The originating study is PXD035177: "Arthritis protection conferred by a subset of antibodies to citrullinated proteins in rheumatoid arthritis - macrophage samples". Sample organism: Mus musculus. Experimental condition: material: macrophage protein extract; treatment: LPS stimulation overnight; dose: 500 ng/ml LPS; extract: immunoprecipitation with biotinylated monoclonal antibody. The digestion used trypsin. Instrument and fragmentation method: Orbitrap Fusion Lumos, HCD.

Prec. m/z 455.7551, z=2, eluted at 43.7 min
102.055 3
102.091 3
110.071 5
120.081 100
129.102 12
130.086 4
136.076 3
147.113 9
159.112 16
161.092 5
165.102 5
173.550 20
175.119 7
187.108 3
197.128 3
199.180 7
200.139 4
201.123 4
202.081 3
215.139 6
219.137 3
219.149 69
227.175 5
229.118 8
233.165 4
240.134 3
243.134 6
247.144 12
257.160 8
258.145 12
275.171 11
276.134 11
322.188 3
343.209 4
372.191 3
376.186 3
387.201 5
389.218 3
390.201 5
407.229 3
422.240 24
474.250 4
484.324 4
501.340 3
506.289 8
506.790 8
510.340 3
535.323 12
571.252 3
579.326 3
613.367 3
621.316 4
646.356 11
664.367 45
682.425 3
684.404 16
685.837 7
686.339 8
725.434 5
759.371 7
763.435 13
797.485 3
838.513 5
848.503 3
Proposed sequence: FVEIFQK (high, 99%)
Mods: none; Monoisotopic mass: 909.4960 Da; Explained intensity: 65%; Cleavages seen: 6 of 6; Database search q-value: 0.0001; From protein: E3 ubiquitin-protein ligase RNF213 (Rnf213, E9Q555); Protein positions: 3685-3691; Protein's organism: Mus musculus
Interpreted peaks: Imm-F 120.08, a(2) 219.15, y(5) 664.37, y(3) 422.24, y(6) 763.44, b(2) 247.14, y(1)-H2O 129.10, y(2)-NH3 258.15, y(4) 535.32, int(FQ) 276.13, y(5)-H2O 646.36, y(2) 275.17, y(1) 147.11, y(2)-H2O 257.16, int(VE) 229.12, int(EI) 243.13, int(EI-CO) 215.14, int(EIF) 390.20, y(1)-NH3 130.09, int(VE-CO) 201.12, int(IFQ) 389.22, int(EIF-H2O) 372.19, b(3) 376.19, Imm-E 102.06